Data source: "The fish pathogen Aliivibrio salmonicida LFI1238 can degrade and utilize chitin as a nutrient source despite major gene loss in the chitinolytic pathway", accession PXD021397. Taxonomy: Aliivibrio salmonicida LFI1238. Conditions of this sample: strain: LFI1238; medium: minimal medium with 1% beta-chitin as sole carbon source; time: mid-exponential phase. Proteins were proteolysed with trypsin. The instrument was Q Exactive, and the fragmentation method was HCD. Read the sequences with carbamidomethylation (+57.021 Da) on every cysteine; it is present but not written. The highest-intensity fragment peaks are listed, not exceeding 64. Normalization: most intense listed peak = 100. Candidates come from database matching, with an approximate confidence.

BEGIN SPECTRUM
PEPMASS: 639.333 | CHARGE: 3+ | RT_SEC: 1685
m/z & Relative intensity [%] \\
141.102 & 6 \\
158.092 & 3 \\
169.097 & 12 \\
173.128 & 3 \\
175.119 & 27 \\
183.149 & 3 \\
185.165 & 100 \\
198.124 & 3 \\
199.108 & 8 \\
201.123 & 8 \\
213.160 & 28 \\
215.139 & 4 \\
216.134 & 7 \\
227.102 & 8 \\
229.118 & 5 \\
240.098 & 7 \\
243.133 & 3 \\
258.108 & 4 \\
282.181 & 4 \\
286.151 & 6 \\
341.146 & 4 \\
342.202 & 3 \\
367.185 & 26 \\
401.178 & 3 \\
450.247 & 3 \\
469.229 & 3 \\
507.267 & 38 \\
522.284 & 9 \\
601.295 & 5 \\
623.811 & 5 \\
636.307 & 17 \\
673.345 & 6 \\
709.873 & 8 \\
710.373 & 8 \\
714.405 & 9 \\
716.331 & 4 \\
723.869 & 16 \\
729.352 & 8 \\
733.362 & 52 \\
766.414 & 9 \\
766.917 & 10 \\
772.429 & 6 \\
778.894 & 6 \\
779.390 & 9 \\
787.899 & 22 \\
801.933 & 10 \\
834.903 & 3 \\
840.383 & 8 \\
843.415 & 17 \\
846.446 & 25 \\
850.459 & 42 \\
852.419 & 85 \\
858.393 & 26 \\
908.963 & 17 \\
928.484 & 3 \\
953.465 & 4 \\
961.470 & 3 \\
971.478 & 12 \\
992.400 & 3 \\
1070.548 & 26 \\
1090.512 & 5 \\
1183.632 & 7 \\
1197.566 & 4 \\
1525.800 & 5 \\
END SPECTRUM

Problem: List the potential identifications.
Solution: VIEQTVREDLPEGFQR 0.99

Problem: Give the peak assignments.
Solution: a2 = 185.165, y14++ = 852.419, y6 = 733.362, y4 = 507.267, b2 = 213.160, y1 = 175.119, y6++ = 367.185, b9 = 1070.548, y7 = 846.446, y13++ = 787.899, y5 = 636.307, y15++ = 908.963, y14-H2O++ = 843.415, y12++ = 723.869, y13-NH3++ = 779.390, TV internal = 201.123, PE-CO internal = 199.108, PE internal = 227.102, b10 = 1183.632, EQ-H2O internal = 240.098, y11++ = 673.345, y2-NH3 = 286.151, y13-H2O++ = 778.894, DL internal = 229.118, y9 = 1090.512, y10++ = 623.811, IE-CO internal = 215.139, y6-NH3 = 716.331, EQ internal = 258.108, y8 = 961.470, IE internal = 243.133, TV-CO internal = 173.128, RED internal = 401.178, y1-NH3 = 158.092, b3 = 342.202, y3 = 450.247

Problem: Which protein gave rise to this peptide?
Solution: Acetyl-coenzyme A carboxylase carboxyl transferase subunit beta (accD, B6EIW7), residues 234 to 249.

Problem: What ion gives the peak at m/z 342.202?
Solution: The ion b3 gives the peak at m/z 342.202; it corresponds to the first 3 residues (VIE), charge 1+.

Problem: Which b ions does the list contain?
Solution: b2, b3, b9 and b10.

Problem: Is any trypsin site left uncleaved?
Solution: The missed-cleavage count is 1, with no cut after R7.